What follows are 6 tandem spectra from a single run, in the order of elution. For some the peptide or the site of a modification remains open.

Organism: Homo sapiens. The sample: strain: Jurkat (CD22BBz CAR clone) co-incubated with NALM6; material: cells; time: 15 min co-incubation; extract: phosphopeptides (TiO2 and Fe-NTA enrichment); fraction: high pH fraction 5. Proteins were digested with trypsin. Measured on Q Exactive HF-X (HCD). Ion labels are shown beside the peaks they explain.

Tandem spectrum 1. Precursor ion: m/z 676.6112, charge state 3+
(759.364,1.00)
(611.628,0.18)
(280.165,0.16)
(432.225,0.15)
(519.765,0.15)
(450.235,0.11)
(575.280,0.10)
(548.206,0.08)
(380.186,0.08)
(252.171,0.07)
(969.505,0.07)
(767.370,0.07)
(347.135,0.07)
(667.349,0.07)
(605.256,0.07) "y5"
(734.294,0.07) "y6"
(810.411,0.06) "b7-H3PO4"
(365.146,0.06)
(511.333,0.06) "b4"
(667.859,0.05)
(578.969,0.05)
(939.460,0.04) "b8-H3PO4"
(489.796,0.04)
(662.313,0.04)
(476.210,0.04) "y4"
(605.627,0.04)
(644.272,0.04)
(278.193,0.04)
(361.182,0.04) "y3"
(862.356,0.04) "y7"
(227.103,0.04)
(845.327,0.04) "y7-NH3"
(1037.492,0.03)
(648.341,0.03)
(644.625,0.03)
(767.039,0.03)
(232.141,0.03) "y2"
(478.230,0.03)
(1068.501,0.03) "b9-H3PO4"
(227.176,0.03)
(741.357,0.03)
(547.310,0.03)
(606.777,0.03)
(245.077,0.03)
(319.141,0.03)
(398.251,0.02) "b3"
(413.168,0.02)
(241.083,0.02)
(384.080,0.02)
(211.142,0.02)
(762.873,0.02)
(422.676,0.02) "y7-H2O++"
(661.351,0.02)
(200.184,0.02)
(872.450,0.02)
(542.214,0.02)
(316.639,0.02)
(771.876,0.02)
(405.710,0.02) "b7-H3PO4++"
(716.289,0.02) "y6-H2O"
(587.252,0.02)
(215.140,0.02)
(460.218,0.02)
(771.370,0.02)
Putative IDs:
1. RQLLDS[Phospho]DEEQEEDEGR (confidence 99%)
Calculated monoisotopic mass: 2026.8117 Da; Explained intensity: 15%; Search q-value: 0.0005; Protein: Protein timeless homolog (TIMELESS, Q9UNS1)

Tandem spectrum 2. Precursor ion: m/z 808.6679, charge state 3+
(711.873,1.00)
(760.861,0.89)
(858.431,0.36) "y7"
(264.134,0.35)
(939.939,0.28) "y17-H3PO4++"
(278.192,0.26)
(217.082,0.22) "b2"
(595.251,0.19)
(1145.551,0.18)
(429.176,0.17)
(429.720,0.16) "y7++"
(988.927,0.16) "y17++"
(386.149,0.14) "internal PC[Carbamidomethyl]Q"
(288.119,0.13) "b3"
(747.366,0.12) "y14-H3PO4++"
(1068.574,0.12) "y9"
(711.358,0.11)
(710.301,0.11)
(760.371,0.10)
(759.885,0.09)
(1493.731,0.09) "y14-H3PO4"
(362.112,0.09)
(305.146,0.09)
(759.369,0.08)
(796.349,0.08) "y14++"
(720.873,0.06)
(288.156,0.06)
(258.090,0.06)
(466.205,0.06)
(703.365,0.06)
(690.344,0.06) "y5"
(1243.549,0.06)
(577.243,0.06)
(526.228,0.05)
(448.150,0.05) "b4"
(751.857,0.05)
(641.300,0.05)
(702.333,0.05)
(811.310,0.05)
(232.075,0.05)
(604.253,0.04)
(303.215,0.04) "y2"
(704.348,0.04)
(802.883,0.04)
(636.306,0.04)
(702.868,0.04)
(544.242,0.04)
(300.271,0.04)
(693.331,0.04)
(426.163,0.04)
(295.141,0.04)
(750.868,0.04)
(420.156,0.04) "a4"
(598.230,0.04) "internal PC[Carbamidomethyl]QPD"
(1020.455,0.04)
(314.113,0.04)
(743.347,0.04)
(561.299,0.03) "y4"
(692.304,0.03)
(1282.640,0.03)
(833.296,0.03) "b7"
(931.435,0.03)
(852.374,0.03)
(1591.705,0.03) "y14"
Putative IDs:
1. SEAC[Carbamidomethyl]PC[Carbamidomethyl]QPDSGS[Phospho]PLPAEEEKR (confidence 80%)
2. SEAC[Carbamidomethyl]PC[Carbamidomethyl]QPDS[Phospho]GSPLPAEEEKR (confidence 10%)
Protein: Protein scribble homolog (SCRIB, Q14160)

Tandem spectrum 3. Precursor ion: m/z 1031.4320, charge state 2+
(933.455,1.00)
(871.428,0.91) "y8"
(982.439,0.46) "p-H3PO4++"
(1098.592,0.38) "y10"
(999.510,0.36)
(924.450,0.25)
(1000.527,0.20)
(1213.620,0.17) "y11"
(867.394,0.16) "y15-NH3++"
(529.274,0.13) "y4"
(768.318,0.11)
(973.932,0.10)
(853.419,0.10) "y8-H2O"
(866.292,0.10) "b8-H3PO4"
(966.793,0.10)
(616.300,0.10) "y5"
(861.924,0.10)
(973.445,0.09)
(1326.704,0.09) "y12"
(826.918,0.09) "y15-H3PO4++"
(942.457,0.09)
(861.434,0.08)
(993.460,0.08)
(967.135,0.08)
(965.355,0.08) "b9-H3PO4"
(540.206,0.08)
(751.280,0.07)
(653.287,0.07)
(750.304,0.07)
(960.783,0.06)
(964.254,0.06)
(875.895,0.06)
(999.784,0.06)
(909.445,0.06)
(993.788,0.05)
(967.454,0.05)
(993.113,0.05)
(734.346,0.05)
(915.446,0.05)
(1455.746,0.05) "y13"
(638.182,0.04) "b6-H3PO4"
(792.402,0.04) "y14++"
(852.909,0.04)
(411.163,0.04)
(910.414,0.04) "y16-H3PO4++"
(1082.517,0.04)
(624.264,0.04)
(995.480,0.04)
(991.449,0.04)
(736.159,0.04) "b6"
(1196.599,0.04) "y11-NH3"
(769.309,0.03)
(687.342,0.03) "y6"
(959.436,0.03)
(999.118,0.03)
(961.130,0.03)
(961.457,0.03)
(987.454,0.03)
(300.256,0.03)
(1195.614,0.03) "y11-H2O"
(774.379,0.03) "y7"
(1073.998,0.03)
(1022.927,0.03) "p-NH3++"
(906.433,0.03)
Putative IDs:
1. SGS[Phospho]S[Phospho]QELDVKPSASPQER (confidence 75%)
2. S[Phospho]GSS[Phospho]QELDVKPSASPQER (confidence 20%)
Protein: Serine/arginine repetitive matrix protein 2 (SRRM2, Q9UQ35)

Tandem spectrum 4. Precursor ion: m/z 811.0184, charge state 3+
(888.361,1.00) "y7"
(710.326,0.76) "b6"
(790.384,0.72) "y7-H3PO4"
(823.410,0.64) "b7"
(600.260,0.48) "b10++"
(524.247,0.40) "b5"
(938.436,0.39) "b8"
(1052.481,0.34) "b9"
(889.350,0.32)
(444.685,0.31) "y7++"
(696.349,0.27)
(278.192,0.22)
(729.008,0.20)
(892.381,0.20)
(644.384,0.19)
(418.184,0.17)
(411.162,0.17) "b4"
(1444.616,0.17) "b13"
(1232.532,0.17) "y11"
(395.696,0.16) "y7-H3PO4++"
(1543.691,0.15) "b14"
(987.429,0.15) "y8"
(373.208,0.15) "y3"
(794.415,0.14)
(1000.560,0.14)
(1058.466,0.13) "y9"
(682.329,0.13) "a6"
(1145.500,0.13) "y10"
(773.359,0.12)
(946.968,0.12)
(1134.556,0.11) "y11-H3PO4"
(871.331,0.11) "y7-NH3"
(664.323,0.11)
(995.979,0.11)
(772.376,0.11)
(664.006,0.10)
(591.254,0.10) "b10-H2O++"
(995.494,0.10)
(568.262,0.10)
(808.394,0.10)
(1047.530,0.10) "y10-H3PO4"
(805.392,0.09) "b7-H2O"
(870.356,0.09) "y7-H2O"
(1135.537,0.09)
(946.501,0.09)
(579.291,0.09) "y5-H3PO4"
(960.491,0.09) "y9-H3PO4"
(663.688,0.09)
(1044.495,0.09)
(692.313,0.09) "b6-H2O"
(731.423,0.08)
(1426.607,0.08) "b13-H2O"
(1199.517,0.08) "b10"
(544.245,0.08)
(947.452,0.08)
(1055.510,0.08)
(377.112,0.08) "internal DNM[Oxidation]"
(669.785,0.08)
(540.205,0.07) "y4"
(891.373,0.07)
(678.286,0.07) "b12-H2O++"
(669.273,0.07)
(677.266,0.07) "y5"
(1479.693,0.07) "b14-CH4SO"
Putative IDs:
1. HGTDLWIDNM[Oxidation]SSAVPNHS[Phospho]PEK (confidence 99%)
Calculated monoisotopic mass: 2430.0311 Da; Explained intensity: 68%; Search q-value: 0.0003; Protein: ADP-ribosylation factor GTPase-activating protein 2 (ARFGAP2, Q8N6H7)

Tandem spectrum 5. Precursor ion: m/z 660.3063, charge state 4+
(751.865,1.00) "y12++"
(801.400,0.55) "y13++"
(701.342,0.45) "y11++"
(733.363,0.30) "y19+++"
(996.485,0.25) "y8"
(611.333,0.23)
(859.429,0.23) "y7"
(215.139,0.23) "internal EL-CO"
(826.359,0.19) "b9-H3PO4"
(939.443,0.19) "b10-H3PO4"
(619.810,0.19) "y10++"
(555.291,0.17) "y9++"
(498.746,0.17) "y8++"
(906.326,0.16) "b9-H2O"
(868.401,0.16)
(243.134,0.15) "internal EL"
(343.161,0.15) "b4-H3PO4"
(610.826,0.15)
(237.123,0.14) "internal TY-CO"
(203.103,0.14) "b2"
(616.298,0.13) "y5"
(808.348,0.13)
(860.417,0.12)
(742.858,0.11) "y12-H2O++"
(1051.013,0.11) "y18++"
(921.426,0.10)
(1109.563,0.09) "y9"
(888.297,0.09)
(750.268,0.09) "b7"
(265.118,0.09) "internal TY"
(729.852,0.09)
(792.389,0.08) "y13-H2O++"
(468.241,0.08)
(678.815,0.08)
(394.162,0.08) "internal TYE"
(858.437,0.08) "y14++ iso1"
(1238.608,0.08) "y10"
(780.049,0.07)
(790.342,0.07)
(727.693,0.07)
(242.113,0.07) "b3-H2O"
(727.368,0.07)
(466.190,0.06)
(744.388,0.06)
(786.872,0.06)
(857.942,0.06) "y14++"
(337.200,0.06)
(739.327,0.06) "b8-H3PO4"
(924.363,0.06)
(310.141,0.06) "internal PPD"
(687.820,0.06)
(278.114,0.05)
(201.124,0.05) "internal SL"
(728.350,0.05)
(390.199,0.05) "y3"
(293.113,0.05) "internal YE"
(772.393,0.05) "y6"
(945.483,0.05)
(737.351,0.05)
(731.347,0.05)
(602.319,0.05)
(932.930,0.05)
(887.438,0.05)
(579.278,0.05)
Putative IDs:
1. TTGT[Phospho]PPDSSLVTYELHSRPEQDK (confidence 90%)
Calculated monoisotopic mass: 2637.1960 Da; Explained intensity: 72%; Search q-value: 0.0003; Protein: Dynactin subunit 2 (DCTN2, Q13561)

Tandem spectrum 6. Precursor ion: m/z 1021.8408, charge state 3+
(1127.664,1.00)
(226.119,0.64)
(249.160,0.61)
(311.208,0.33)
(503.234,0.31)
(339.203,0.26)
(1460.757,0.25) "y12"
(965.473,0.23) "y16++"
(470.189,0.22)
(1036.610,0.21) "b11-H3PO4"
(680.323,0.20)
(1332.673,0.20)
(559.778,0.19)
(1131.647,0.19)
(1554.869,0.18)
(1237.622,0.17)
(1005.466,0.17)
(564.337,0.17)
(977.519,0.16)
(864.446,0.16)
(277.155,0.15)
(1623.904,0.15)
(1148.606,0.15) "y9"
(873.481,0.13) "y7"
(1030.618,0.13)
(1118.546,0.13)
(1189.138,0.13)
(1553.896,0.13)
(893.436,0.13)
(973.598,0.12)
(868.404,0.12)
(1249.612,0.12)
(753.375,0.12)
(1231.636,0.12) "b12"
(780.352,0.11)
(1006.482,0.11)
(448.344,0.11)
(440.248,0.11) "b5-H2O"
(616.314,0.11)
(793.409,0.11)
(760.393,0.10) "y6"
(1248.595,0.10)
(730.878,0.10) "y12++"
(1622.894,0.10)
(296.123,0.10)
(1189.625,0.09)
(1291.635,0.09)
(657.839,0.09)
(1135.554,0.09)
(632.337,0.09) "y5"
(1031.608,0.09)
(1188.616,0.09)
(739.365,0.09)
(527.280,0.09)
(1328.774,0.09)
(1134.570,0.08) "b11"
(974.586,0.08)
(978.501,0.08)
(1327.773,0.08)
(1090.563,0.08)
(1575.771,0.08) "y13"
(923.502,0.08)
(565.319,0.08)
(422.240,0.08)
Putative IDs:
1. LVSSAVS[Phospho]PSIIPQEDPSQQFLQQSLER (confidence 45%)
2. LVSS[Phospho]AVSPSIIPQEDPSQQFLQQSLER (confidence 20%)
3. LVS[Phospho]SAVSPSIIPQEDPSQQFLQQSLER (confidence 15%)
4. LVSSAVSPS[Phospho]IIPQEDPSQQFLQQSLER (confidence 10%)
Protein: Integrator complex subunit 4 (INTS4, Q96HW7)